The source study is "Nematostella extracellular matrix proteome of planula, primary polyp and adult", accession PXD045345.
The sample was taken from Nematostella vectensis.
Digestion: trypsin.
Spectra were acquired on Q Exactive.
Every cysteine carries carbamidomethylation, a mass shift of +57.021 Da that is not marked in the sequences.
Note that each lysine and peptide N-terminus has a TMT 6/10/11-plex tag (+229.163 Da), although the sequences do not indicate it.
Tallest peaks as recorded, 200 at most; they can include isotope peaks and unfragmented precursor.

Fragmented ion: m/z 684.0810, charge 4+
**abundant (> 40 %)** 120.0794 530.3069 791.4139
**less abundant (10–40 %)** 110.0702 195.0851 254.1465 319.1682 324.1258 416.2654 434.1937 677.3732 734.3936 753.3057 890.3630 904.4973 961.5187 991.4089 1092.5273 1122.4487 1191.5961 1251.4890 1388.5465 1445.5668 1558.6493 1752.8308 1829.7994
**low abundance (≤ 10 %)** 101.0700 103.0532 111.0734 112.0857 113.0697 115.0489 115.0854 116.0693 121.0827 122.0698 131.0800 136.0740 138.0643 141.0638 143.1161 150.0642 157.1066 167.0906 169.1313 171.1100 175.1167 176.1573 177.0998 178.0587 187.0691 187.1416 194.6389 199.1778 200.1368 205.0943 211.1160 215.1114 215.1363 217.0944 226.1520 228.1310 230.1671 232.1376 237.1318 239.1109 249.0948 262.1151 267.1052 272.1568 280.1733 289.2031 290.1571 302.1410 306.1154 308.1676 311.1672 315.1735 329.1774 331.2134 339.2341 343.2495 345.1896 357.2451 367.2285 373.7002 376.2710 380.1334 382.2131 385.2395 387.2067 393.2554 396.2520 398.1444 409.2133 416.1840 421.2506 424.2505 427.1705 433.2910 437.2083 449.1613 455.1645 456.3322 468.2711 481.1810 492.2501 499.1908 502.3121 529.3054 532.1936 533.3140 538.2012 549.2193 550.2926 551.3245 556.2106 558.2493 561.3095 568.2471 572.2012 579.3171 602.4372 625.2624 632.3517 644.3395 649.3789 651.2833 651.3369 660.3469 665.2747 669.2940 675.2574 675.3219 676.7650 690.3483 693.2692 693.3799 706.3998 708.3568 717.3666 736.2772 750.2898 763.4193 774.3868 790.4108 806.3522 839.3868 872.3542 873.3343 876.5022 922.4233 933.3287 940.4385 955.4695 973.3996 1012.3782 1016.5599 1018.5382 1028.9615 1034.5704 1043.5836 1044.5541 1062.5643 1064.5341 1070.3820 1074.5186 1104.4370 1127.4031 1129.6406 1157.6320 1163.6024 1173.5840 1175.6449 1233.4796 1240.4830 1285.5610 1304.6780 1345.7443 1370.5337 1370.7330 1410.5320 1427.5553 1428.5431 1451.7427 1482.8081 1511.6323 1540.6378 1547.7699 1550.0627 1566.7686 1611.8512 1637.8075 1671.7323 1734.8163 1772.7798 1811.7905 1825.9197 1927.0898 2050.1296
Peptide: SVNFGGIGTIIGHEMTHGFDDSGR (0.99)
Elemental formula: C115[13C]4H182N33[15N]O38S
Intensity explained: 77%
Source protein: Endothelin-converting enzyme 1 (NEMVEDRAFT_v1g105766, A7S632)
Protein positions: 512-535
Taxon: Nematostella vectensis
Neutral mass: 2732.295 Da
Residues the ladder does not order: S1-V2, G18-F19
Fragment matches: b6 791.4139; immonium F 120.0794; b3 530.3069; immonium H 110.0702; y3 319.1682; y7 753.3057; y13 1445.5668; b5 734.3936; y8 890.3630; y14 1558.6493; y12 1388.5465; y10 1122.4487; y4 434.1937; b4 677.3732; y11 1251.4890; int GH 195.0851; int IGT-H2O 254.1465; y9 991.4089; b7 904.4973; y17 1829.7994; int GHE 324.1258; b2 416.2654; b8 961.5187; int GI-CO 143.1161; b9 1062.5643; int TI-CO 187.1416; y1 175.1167; a7 876.5022; b9-H2O 1044.5541; a4 649.3789; a6 763.4193; int GH-CO 167.0906; y5 549.2193; tag ion 230.1671; int HE 267.1052; int IGH 308.1676; int IGT 272.1568; y17-H2O 1811.7905; int IGHE 437.2083; y11-H2O 1233.4796; int GI 171.1100; y15 1671.7323; b5-NH3 717.3666; y16 1772.7798; int TI 215.1363; a3 502.3121; int GHEM 455.1645; immonium F M+1 121.0827; int TH 239.1109; int NF 262.1151; int FG 205.0943; y14-H2O 1540.6378; b6-NH3 774.3868; int HE-H2O 249.0948; y12-H2O 1370.5337; int GGI 228.1310; immonium H M+1 111.0734; y13-H2O 1427.5553; int HEM-H2O 380.1334; y2 232.1376; int GIGT 329.1774; int FG-CO 177.0998; immonium R-NH3 112.0857; b10 1175.6449; int GHE-H2O 306.1154; a9 1034.5704; b14 1611.8512; y3-NH3 302.1410; int HEMT 499.1908; b16-H2O 1825.9197; y2-NH3 215.1114; y9-H2O 973.3996; y5-NH3 532.1936; b13 1482.8081; y8-NH3 873.3343; y7-NH3 736.2772; y20^2 1028.9615; y10-H2O 1104.4370; int GG 115.0489; b12 1345.7443; int HEM 398.1444; int IIGH 421.2506; int IGTI 385.2395; y1-H2O 157.1066; a1 289.2031; b10-H2O 1157.6320; y8-H2O 872.3542; a5 706.3998; int TH-CO 211.1160; y4-H2O 416.1840; int MTHG 427.1705; b4-NH3 660.3469